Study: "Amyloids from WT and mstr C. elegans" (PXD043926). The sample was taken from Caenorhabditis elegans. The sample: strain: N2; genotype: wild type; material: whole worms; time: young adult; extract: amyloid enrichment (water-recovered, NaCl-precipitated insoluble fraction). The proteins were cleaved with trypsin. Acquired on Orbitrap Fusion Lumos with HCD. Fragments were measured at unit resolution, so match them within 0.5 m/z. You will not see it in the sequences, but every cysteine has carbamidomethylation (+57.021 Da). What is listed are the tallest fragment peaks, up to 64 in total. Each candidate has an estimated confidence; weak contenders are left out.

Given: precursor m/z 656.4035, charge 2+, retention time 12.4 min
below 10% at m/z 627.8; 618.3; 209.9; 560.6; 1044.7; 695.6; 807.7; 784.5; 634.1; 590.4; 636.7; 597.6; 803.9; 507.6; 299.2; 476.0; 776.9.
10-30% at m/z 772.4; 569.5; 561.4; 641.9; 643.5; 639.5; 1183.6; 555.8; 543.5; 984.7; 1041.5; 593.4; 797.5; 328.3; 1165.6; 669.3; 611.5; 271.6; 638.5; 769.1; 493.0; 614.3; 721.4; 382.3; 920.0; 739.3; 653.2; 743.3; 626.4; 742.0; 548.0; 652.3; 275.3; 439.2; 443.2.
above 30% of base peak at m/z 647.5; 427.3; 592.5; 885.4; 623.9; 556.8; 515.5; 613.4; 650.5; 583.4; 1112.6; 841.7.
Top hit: KAAGVLEKPATVK 99%
Mods: none
Calculated mass: 1310.7922 Da
Precursor mass error: +0.2 ppm
Intensity explained: 49%
Cleavages seen: 9 of 12
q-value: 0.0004
Species: Caenorhabditis elegans
Assignments:
mz,ion
647.5,precursor-H2O²⁺
427.3,b5
592.5,y12²⁺
885.4,y8
556.8,y11²⁺
515.5,y5
583.4,b12²⁺ or y12-H2O²⁺
1112.6,y11
772.4,y7
643.5,y6
1183.6,y12
984.7,y9
1041.5,y10
797.5,b8
328.3,b4
1165.6,b12
669.3,b7
493.0,y9²⁺
626.4,y6-NH3
652.3,b7-NH3